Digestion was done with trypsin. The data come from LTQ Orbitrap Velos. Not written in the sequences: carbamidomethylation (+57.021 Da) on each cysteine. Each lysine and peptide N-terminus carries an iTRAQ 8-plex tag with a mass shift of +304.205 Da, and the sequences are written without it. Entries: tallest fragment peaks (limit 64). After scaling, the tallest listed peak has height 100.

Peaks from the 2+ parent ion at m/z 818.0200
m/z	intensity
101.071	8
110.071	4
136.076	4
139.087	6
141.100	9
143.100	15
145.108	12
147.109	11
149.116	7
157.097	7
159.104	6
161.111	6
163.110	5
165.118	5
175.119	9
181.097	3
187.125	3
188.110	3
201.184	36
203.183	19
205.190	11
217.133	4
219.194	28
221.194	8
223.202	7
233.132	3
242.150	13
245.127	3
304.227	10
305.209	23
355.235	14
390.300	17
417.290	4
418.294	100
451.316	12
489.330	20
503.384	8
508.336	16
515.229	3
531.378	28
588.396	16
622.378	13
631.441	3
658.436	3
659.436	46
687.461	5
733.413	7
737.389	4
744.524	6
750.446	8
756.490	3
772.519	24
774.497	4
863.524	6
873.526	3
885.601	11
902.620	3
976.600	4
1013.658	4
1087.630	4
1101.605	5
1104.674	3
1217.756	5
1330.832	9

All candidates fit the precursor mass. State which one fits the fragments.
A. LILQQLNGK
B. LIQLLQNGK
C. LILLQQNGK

B (LIQLLQNGK).

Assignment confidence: 99%
Explained peaks:
418.294 b1
659.436 b3
531.378 b2
772.519 b4
305.209 intact tag
390.300 a1
508.336 y2
355.235 internal IQL
622.378 y3
242.150 internal IQ
451.316 y1
885.601 b5
101.071 Q immonium
750.446 y4
503.384 a2
733.413 y4-NH3
744.524 a4
863.524 y5
1217.756 y8
1087.630 y7-NH3
1013.658 b6
976.600 y6
631.441 a3
1104.674 y7